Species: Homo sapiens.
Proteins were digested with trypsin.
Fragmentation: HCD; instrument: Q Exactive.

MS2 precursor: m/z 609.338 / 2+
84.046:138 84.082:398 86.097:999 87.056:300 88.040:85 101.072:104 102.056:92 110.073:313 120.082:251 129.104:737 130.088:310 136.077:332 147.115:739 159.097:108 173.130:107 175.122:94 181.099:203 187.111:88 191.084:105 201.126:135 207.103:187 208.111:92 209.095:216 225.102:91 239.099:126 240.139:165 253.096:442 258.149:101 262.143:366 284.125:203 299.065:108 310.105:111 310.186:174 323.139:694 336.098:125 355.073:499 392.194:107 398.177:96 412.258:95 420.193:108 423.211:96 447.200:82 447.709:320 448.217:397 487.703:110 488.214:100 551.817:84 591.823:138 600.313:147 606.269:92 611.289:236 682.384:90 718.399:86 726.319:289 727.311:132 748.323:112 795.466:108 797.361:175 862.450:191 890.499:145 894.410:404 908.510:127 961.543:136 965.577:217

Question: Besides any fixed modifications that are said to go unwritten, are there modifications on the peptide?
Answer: No reportable modification.

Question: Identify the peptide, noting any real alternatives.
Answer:
1) DHGLLTTVAYK [very strong]

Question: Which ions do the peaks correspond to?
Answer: 147.115 [y1] | 682.384 [y6] | 795.466 [y7] | 965.577 [y9] | 551.817 [y10++] | 253.096 [b2] | 129.104 [y1-H2O] | 130.088 [y1-NH3] | 88.040 [a1] | 225.102 [a2] | 84.082 [Imm-K-NH3] | 86.097 [Imm-L/I] | 110.073 [Imm-H] | 136.077 [Imm-Y]

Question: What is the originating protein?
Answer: Glycerol kinase 3 (GK3, Q14409), residues 297 to 307; it is shared, with other genes numbering 1.

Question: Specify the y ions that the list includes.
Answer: y1, y6, y7, y9 and y10.

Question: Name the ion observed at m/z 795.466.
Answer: At m/z 795.466 the ion is y7, which denotes the last 7 residues (LTTVAYK), charge 1+.

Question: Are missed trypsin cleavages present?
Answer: No.